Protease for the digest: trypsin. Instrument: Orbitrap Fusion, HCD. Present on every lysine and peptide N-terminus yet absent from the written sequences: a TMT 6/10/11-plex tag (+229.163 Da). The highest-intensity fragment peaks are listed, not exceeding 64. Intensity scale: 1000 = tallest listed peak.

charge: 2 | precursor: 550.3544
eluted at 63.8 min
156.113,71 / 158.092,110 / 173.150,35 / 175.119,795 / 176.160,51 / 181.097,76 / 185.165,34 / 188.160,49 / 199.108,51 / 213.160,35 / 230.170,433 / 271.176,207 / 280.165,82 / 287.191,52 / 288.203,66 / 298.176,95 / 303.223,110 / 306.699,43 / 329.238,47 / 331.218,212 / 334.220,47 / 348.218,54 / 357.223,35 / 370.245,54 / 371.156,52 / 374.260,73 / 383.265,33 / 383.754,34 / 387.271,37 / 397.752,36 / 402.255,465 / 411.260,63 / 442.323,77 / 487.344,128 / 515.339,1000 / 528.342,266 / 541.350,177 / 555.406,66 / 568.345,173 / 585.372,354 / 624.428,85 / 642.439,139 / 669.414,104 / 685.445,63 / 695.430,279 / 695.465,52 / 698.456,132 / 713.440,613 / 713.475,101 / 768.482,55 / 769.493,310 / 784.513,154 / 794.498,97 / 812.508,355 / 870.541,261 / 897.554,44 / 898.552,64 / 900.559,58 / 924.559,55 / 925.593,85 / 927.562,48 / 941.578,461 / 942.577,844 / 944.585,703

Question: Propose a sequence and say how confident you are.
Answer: TALPTVLR, confident

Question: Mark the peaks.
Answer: b3 (515.339), y1 (175.119), b5 (713.440), b2 (402.255), whole tag (230.170), b6 (812.508), y5 (585.372), y7 (769.493), b5-H2O (695.430), b1 (331.218), y2-NH3 (271.176), parent-H2O++ (541.350), y5-NH3 (568.345), a6 (784.513), y6 (698.456), a3 (487.344), a1 (303.223), y1-NH3 (158.092), b6-H2O (794.498), int. PTV (298.176), b7 (925.593), int. PTV-H2O (280.165), int. PT-H2O (181.097), a2 (374.260), y2 (288.203), int. LPTV (411.260), a5 (685.445), y3-NH3 (370.245), int. PT (199.108), y3 (387.271), int. VL (213.160), int. VL-CO (185.165)

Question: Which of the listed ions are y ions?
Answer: y1, y2, y3, y5, y6 and y7.

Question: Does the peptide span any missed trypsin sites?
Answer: Count: 0.

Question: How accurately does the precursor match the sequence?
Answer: Referenced to the computed m/z of 550.3555, the error is -1.9 ppm.

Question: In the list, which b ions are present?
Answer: b1, b2, b3, b5, b6 and b7.